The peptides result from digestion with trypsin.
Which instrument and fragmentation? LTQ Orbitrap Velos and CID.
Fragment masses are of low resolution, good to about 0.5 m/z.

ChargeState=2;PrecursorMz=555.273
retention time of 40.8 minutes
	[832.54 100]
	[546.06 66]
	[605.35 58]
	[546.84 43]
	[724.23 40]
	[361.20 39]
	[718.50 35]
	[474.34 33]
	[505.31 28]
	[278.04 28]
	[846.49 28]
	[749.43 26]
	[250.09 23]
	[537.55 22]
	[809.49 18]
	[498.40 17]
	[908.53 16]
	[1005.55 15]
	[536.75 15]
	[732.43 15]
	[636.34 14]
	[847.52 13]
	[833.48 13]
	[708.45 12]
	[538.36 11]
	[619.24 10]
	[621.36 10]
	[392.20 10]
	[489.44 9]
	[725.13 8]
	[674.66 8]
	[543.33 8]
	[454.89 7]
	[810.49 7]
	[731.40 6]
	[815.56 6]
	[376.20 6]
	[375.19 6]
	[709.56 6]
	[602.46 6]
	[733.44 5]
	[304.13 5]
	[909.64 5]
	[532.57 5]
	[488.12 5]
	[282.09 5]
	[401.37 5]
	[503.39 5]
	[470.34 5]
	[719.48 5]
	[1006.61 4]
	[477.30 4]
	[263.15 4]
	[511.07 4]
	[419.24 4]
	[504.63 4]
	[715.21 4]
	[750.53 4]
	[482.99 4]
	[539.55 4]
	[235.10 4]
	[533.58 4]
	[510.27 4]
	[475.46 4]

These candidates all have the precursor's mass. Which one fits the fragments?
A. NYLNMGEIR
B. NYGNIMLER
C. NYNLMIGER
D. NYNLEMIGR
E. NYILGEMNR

Answer: C (NYNLMIGER).

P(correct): 99%
Annotation: a2 (250.09), b2 (278.04), y2 (304.13), y3 (361.20), b3-NH3 (375.19), b3 (392.20), y4 (474.34), y4 isotope (475.46), a4 (477.30), y8-H2O++ (489.44), y8++ (498.40), b4 (505.31), parent-H2O++ (546.06), y5 (605.35), b5-NH3 (619.24), b5 (636.34), y6 (718.50), y6 isotope (719.48), b6-H2O (731.40), b6-NH3 (732.43), b6-NH3 isotope (733.44), b6 (749.43), b6 isotope (750.53), y7-NH3 (815.56), y7 (832.54), y7 isotope (833.48)